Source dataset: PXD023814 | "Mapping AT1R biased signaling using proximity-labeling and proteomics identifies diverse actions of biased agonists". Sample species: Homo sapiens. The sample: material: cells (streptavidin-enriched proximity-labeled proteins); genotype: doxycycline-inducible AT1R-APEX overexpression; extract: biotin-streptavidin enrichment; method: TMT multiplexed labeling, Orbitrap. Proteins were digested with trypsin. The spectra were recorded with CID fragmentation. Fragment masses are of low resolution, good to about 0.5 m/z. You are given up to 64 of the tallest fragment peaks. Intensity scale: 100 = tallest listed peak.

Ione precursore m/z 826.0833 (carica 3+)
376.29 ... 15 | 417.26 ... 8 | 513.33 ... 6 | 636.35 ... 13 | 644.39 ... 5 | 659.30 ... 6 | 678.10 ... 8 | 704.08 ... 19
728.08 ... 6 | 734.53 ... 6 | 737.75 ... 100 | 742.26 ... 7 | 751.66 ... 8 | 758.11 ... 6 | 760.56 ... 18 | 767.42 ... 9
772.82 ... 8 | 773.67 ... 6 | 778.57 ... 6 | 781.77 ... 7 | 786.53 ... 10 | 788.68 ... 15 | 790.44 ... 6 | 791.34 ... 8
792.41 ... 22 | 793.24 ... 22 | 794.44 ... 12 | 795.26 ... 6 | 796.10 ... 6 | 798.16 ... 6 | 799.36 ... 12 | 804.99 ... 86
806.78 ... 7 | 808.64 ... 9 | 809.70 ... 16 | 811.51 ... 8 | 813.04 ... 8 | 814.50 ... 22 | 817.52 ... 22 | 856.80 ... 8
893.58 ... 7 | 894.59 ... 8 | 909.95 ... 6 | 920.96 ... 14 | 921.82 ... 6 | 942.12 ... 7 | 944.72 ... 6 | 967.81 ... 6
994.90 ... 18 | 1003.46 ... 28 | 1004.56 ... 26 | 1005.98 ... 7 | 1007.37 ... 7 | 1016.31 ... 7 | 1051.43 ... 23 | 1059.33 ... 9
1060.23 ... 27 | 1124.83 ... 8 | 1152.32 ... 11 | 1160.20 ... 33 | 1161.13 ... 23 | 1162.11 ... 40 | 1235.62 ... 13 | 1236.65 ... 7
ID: [TMT6plex]-ESGVGQTDWSGVEAGEFLK[TMT6plex] with a sodium ion in place of a proton (+21.982 Da); the site is not settled
Probability: 0.90
Source protein: 182 kDa tankyrase-1-binding protein (TNKS1BP1, Q9C0C2); Observed mass: 2475.228 Da
Assigned peaks:
376.29 ... 15 [y1] | 417.26 ... 8 [?] | 513.33 ... 6 [?] | 636.35 ... 13 [y3] | 644.39 ... 5 [y10²⁺] | 659.30 ... 6 [b5] | 678.10 ... 8 [?] | 704.08 ... 19 [?]
728.08 ... 6 [?] | 734.53 ... 6 [?] | 737.75 ... 100 [y11²⁺] | 742.26 ... 7 [?] | 751.66 ... 8 [?] | 758.11 ... 6 [?] | 760.56 ... 18 [?] | 767.42 ... 9 [?]
772.82 ... 8 [?] | 773.67 ... 6 [?] | 778.57 ... 6 [?] | 781.77 ... 7 [?] | 786.53 ... 10 [?] | 788.68 ... 15 [?] | 790.44 ... 6 [?] | 791.34 ... 8 [?]
792.41 ... 22 [b13²⁺] | 793.24 ... 22 [?] | 794.44 ... 12 [?] | 795.26 ... 6 [?] | 796.10 ... 6 [?] | 798.16 ... 6 [?] | 799.36 ... 12 [?] | 804.99 ... 86 [?]
806.78 ... 7 [?] | 808.64 ... 9 [?] | 809.70 ... 16 [?] | 811.51 ... 8 [?] | 813.04 ... 8 [?] | 814.50 ... 22 [?] | 817.52 ... 22 [?] | 856.80 ... 8 [b15²⁺]
893.58 ... 7 [y6] | 894.59 ... 8 [?] | 909.95 ... 6 [?] | 920.96 ... 14 [b16²⁺] | 921.82 ... 6 [?] | 942.12 ... 7 [?] | 944.72 ... 6 [?] | 967.81 ... 6 [?]
994.90 ... 18 [b17²⁺] | 1003.46 ... 28 [b8] | 1004.56 ... 26 [?] | 1005.98 ... 7 [?] | 1007.37 ... 7 [?] | 1016.31 ... 7 [y17²⁺] | 1051.43 ... 23 [?] | 1059.33 ... 9 [y18²⁺]
1060.23 ... 27 [?] | 1124.83 ... 8 [?] | 1152.32 ... 11 [?] | 1160.20 ... 33 [?] | 1161.13 ... 23 [?] | 1162.11 ... 40 [?] | 1235.62 ... 13 [?] | 1236.65 ... 7 [?]